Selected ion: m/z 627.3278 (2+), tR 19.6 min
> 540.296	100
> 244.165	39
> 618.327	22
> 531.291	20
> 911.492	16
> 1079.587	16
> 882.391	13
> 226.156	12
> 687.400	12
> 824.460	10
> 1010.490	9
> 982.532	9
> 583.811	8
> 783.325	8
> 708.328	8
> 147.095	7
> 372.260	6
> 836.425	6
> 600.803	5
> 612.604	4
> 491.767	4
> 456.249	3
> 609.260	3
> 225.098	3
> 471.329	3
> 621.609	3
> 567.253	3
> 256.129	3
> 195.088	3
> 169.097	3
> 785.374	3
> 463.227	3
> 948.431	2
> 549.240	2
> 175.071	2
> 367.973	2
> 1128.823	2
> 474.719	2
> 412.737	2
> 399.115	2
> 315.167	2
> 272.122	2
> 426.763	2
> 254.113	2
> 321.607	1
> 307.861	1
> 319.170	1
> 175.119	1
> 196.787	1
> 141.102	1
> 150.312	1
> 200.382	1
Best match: SSPASHSEVKPK
ID confidence: firm
Other contenders: n/a
Formula: C53H88N16O19; Calculated mass: 1252.6412 Da; Precursor mass error: -0.1 ppm; Explained intensity: 84%; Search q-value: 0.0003; Protein match: Putative ribosomal large subunit pseudouridine synthase SVR1, chloroplastic (SVR1, Q8L960); Termini: one end was not made by the enzyme; Order not fixed by the main ion series: S7-E8, P11-K12
Fragment assignments:
mz,ion
141.102,int(PA-CO)
169.097,int(PA)
175.071,b2
225.098,int(SH)
226.156,y2-H2O
244.165,y2
254.113,b3-H2O
256.129,int(SPA)
272.122,b3
372.260,y3
412.737,y7++
456.249,y8++
471.329,y4
491.767,y9++
531.291,y10-H2O++
540.296,y10++
549.240,b6-H2O
567.253,b6
583.811,y11++
609.260,int(PASHSE)
618.327,precursor-H2O++
687.400,y6
783.325,b8
824.460,y7
882.391,b9
911.492,y8
982.532,y9
1010.490,b10
1079.587,y10

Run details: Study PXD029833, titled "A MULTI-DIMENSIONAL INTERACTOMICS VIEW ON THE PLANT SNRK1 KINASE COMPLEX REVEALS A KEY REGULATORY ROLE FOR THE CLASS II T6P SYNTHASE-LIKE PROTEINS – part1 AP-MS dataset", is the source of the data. Source organism: Arabidopsis thaliana. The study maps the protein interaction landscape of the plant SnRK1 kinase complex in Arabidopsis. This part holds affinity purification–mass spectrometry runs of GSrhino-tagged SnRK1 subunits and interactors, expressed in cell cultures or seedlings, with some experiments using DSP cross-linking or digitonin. Digestion was done with trypsin.